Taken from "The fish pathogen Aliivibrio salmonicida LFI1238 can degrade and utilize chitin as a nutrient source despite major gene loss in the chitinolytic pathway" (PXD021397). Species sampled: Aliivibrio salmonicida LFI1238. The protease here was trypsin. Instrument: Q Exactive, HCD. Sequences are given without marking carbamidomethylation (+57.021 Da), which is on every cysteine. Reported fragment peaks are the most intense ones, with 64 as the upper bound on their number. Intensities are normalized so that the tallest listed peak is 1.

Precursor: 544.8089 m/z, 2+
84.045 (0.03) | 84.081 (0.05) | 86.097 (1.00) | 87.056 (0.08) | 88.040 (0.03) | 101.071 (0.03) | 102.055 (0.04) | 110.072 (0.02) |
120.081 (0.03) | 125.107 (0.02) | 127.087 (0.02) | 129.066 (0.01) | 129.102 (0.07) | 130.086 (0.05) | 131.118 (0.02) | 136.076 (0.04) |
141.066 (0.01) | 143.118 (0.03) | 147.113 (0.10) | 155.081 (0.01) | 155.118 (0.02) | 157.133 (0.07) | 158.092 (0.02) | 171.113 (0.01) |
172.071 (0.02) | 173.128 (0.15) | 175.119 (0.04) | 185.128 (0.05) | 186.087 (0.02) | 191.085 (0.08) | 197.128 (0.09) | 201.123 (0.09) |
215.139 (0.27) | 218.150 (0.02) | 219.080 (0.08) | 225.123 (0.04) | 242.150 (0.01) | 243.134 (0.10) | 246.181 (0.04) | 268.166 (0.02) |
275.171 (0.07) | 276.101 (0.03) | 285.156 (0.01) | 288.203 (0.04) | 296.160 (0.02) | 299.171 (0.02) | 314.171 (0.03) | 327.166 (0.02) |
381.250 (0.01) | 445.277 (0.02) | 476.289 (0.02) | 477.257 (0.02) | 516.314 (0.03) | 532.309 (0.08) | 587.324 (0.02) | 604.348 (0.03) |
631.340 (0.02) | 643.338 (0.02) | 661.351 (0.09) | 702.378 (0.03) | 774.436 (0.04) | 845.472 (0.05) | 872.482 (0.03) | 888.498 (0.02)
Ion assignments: 147.113 is y1; 218.150 is y2; 275.171 is y3; 445.277 is y5; 532.309 is y6; 661.351 is y7; 774.436 is y8; 845.472 is y9; 243.134 is b2; 314.171 is b3; 129.102 is y1-H2O; 130.086 is y1-NH3; 201.123 is y2-NH3; 225.123 is b2-H2O; 296.160 is b3-H2O; 102.055 is a1; 215.139 is a2; 101.071 is internal GA-CO; 129.066 is internal GA; 143.118 is internal GI-CO; 157.133 is internal LA-CO; 171.113 is internal GI; 185.128 is internal LA; 242.150 is internal IGA; 299.171 is internal GIGA; 84.045 is imm(E-H2O); 84.081 is imm(K-NH3); 86.097 is imm(L/I)
Ranked matches:
1. ELALESGIGAK selected as M+1: very likely
2. LSNGLQMVVK: long shot
More than one peptide fits the precursor and some of the fragments.
Cleavages seen: 8 of 10
Order not shown by the fragments: E1-L2, G7-I8